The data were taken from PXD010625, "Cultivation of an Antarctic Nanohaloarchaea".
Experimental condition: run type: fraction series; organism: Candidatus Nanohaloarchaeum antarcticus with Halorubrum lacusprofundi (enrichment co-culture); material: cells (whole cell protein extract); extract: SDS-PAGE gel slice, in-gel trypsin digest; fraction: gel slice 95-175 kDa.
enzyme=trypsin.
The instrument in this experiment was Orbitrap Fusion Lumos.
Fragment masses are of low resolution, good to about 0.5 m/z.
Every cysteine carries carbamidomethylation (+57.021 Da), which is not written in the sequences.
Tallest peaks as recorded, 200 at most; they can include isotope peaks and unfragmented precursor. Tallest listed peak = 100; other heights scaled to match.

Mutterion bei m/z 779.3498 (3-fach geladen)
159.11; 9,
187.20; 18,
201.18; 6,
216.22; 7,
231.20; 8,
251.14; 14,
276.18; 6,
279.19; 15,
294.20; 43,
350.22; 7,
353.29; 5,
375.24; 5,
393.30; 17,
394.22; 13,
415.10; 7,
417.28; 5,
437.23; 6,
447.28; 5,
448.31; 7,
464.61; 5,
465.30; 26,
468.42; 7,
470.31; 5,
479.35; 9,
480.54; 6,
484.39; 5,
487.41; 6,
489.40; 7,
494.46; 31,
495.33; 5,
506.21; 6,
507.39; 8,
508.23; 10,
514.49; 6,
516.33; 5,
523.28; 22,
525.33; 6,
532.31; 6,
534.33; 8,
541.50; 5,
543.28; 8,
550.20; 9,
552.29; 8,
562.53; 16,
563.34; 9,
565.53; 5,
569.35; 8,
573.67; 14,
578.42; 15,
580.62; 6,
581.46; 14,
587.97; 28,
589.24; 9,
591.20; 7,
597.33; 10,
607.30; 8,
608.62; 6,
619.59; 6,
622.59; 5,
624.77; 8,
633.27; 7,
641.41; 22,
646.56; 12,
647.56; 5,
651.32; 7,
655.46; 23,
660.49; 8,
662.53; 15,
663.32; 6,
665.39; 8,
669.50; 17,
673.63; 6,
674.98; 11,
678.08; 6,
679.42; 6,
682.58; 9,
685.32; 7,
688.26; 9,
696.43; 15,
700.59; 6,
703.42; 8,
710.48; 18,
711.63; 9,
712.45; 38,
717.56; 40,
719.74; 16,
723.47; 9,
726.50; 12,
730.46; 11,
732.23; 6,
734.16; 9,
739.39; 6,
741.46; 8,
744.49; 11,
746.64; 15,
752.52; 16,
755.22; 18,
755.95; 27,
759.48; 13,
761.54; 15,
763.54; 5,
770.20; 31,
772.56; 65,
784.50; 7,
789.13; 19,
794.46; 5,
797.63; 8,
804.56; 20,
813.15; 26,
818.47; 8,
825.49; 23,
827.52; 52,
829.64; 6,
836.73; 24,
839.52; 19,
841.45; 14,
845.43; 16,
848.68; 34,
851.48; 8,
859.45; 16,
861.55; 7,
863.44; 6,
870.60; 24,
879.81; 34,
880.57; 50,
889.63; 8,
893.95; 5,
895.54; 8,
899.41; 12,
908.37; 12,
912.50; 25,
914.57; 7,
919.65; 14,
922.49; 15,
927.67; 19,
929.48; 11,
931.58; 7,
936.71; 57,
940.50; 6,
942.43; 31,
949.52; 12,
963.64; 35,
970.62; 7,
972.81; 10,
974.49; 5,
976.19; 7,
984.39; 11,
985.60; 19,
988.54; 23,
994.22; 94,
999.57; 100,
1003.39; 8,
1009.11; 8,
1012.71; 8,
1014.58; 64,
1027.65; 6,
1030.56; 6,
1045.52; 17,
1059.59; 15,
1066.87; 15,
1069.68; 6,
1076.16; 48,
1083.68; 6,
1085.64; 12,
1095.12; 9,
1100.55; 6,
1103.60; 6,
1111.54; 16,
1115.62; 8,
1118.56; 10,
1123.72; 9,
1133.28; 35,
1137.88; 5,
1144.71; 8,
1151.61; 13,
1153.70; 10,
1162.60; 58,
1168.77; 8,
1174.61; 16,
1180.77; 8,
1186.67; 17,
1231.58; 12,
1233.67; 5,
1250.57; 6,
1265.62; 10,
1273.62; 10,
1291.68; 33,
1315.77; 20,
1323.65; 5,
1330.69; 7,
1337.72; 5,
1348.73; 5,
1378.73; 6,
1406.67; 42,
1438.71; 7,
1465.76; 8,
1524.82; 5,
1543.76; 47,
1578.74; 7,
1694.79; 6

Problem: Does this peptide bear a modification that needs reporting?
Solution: No, there is none to report.

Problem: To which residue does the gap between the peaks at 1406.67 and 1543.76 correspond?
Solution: A difference of 137.09 is observed; it matches histidine (H), residue mass 137.06.

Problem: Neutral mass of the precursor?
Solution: 2335.028 Da, the result of (m/z minus 1.00728) times 3.

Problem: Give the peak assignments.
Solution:
* 294.20 = y2
* 393.30 = y3
* 494.46 = y4
* 641.41 = y5
* 712.45 = y6
* 827.52 = y7
* 942.43 = y8
* 999.57 = y9
* 1162.60 = y10
* 1291.68 = y11
* 646.56 = y11++
* 1406.67 = y12
* 1543.76 = y13
* 772.56 = y13++
* 836.73 = y14++
* 879.81 = y15++
* 936.71 = y16++
* 994.22 = y17++
* 717.56 = y18+++
* 1133.28 = y19++
* 187.20 = b2
* 350.22 = b3
* 465.30 = b4
* 578.42 = b5
* 665.39 = b6
* 1045.52 = b9
* 523.28 = b9++
* 1174.61 = b10
* 587.97 = b10++
* 1337.72 = b11
* 669.50 = b11++
* 813.15 = b14++
* 848.68 = b15++
* 972.81 = b17++
* 447.28 = b4-H2O
* 912.50 = b8-H2O
* 660.49 = b11-H2O++
* 839.52 = b15-H2O++
* 963.64 = b17-H2O++
* 159.11 = a2
* 495.33 = y4 iso1

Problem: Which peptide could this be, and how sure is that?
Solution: ADYDLSKHDEYGDDAFTVFK (prob. 0.99)

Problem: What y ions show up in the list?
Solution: y2, y3, y4, y5, y6, y7, y8, y9, y10, y11, y12, y13, y14, y15, y16, y17, y18 and y19.

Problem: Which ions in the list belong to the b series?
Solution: b2, b3, b4, b5, b6, b9, b10, b11, b14, b15 and b17.

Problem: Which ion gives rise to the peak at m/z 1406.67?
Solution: At m/z 1406.67: y12, corresponding to the last 12 residues (DEYGDDAFTVFK), charge 1+.

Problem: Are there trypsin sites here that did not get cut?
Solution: 1, namely after K7.